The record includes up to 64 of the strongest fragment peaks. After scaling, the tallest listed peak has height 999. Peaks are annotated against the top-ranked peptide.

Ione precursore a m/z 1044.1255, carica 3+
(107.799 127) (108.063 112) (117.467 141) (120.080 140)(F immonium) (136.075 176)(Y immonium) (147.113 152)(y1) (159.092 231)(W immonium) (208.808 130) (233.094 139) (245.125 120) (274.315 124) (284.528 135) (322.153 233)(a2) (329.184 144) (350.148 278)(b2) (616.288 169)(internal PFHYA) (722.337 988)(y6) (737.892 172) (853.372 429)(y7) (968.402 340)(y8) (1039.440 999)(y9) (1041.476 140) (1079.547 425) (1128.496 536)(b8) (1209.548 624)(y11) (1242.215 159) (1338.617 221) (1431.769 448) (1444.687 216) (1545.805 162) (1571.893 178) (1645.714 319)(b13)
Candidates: {"WYYPFHYAPFASDFEGIADMPSDFEK": "90%"}
Modifications: none | Formula: C151H192N30O42S | Calculated mass: 3129.3531 Da | Error: +0.5 ppm | Source protein: 5'-3' exoribonuclease 2 (XRN2, Q9H0D6) | Protein positions: 562-587 | Organism: Homo sapiens

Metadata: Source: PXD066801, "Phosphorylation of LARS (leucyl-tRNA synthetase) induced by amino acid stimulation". The sample was sourced from Homo sapiens. Conditions of this sample: strain: HEK293T; material: cells; genotype: overexpression of FLAG-tagged LARS; extract: anti-FLAG affinity purification, in-gel digest of LARS band. The proteins were cleaved with trypsin. MS instrument: Orbitrap Eclipse.